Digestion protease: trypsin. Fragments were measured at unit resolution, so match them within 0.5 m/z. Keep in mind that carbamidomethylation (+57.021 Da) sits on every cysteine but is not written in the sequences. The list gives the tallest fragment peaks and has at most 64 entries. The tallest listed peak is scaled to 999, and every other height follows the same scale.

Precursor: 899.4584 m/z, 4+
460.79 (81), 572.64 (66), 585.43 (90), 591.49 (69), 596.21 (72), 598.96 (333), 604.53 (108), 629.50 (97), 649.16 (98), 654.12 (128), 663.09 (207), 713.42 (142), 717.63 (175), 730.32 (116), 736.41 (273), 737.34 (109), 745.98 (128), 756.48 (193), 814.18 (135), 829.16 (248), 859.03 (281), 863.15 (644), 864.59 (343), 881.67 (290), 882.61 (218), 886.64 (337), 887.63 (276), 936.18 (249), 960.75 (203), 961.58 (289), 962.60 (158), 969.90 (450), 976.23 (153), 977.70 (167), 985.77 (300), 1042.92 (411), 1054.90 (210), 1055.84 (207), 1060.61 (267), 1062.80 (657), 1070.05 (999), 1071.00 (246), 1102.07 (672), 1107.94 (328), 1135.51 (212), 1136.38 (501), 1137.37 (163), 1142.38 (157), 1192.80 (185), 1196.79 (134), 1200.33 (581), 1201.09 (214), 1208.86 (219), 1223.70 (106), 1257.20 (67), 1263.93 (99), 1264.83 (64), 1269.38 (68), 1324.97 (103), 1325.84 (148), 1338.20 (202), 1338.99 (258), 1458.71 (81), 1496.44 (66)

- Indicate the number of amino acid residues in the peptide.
  29 residues in total.

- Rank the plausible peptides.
  YQNK[Label:13C(6)15N(2)]R[Label:13C(6)15N(4)]PDYIGAFWNVVNWEK[Label:13C(6)15N(2)]VDELYNATK[Label:13C(6)15N(2)] [99%]

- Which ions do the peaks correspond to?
  460.79  b7 2+
591.49  b14 3+
598.96  b9 2+ or y10 2+
604.53  y5
663.09  b11 2+
717.63  y6
736.41  b12 2+
756.48  y12 2+
863.15  y14 2+
886.64  b14 2+
936.18  b15 2+
961.58  y8
962.60  y8 isotope
969.90  y16 2+
985.77  b16 2+
1042.92  b17 2+
1060.61  y9
1062.80  y17 2+
1102.07  y27 3+
1135.51  b18 2+
1136.38  y18 2+
1196.79  y10 or b9
1200.33  y20 2+ or b19 2+
1325.84  y11
1338.20  y22 2+
1496.44  b24 2+

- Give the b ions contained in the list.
  b7, b11, b12, b14, b15, b16, b17, b18 and b24.

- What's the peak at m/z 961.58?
  The ion observed at m/z 961.58 is y8. It represents the last 8 residues (DELYNATK), charge 1+.

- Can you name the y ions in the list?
  y5, y6, y8, y9, y11, y12, y14, y16, y17, y18, y22 and y27.